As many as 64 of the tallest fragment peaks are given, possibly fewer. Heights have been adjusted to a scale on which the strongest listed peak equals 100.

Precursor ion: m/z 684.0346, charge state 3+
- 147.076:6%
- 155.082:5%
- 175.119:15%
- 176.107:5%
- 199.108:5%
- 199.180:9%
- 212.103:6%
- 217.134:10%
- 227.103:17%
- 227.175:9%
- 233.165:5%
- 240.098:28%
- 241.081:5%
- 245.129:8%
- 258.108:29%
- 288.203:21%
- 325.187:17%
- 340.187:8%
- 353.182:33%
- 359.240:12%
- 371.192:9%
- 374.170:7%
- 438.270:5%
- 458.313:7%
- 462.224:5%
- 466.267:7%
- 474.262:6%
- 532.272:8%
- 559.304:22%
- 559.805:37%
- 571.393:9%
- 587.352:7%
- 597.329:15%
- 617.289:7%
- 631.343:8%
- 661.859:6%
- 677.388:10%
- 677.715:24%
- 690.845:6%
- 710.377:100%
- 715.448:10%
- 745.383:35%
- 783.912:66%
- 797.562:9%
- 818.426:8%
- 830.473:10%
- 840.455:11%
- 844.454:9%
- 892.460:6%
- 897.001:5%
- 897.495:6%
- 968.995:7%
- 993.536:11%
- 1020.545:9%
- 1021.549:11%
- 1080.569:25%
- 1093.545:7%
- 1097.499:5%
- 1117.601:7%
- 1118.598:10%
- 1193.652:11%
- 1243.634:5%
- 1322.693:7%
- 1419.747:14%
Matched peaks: no assignments
Leading candidate: no confident match
Measured neutral mass: 2049.082 Da

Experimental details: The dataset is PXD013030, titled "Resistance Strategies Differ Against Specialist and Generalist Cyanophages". Digest: trypsin. Measured on Q Exactive (HCD).